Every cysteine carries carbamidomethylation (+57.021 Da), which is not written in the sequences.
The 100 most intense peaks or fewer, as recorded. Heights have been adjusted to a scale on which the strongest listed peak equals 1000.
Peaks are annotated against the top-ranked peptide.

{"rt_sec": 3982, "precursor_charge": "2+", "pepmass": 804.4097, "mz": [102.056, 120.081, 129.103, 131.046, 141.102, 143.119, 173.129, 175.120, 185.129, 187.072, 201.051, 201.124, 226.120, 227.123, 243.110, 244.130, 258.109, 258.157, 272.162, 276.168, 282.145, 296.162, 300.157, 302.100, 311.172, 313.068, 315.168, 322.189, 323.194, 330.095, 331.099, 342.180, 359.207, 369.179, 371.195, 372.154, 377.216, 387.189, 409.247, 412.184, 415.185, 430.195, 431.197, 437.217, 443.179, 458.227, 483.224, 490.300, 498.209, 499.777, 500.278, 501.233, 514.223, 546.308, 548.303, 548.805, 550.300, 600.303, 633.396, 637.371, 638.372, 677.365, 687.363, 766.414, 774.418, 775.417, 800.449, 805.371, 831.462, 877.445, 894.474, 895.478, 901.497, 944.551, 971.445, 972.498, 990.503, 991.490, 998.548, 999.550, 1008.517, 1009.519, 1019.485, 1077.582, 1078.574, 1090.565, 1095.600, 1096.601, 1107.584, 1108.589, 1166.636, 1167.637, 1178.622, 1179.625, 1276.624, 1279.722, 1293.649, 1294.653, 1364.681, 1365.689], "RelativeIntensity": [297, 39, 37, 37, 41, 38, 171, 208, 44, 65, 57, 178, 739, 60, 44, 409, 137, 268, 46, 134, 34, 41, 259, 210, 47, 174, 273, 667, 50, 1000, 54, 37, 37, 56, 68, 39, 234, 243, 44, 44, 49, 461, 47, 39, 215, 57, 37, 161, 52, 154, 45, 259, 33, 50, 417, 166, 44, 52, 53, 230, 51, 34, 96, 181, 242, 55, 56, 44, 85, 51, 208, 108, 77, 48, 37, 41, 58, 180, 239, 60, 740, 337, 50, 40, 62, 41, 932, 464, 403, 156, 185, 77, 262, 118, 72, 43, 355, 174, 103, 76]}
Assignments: 175.120 y1 +R, 276.168 y2 +T, 377.216 y3 +T, 490.300 y4 +L, 637.371 y5 +F, 766.414 y6 +E, 894.474 y7 +Q, 1008.517 y8 +N, 1107.584 y9 +V, 1178.622 y10 +A, 1293.649 y11 +D, 1364.681 y12 +A, 131.046 b1 +[+43.0058]-S, 244.130 b2 +L, 315.168 b3 +A, 430.195 b4 +D, 501.233 b5 +A, 600.303 b6 +V, 971.445 b9 +NQE, 258.157 y2-H2O, 359.207 y3-H2O, 877.445 y7-NH3, 990.503 y8-H2O, 991.490 y8-NH3, 1090.565 y9-NH3, 1276.624 y11-NH3, 226.120 b2-H2O, 412.184 b4-H2O, 483.224 b5-H2O, 185.129 internal-LA, 187.072 internal-AD, 243.110 internal-NQ, 258.109 internal-QE, 300.157 internal-LAD, 342.180 internal-VNQ, 371.195 internal-LADA, 372.154 internal-NQE, 102.056 imm(E), 120.081 imm(F), 227.123 b2-H2O iso1, 431.197 b4 iso1, 638.372 y5 iso1, 895.478 y7 iso1, 1009.519 y8 iso1, 1108.589 y9 iso1, 1179.625 y10 iso1, 1294.653 y11 iso1, 1365.689 y12 iso1
Candidate peptides: {"[+43.0058]-SLADAVNQEFLTTR": "99%"}
Chemical formula: C68H110N20O25
Monoisotopic mass: 1606.7951 Da
Backbone bonds with an ion: 13 of 13
Taxon: Homo sapiens
Order not shown by the fragments: none

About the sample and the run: Sample from Homo sapiens. Conditions of this sample: clinical group: histologically normal; time: adult; material: heart; extract: basic reversed-phase peptide fractionation; method: basic reversed-phase fractionation, LTQ Orbitrap Velos; fraction: 13. Fragmentation | HCD.